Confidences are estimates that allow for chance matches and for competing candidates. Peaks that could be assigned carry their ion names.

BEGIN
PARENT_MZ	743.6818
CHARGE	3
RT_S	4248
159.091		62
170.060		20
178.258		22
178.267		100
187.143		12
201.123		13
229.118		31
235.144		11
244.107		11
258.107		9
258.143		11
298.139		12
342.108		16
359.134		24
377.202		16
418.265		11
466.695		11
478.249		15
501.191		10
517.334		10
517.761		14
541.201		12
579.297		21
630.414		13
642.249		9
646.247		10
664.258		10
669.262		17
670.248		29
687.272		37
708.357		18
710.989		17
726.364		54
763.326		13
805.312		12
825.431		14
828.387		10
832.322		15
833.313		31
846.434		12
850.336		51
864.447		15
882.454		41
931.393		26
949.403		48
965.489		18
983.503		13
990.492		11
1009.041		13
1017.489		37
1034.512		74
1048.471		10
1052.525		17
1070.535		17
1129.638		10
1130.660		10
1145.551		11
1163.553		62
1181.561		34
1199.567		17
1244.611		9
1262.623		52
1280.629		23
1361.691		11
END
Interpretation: no reliable match
Measured neutral mass: 2228.024 Da

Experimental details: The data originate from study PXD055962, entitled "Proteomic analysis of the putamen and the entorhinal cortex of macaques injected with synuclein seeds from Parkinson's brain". Sample details: organism: Papio (baboon). Protein cleavage by trypsin. The instrument in this experiment was Orbitrap Fusion Lumos; ions were fragmented by HCD.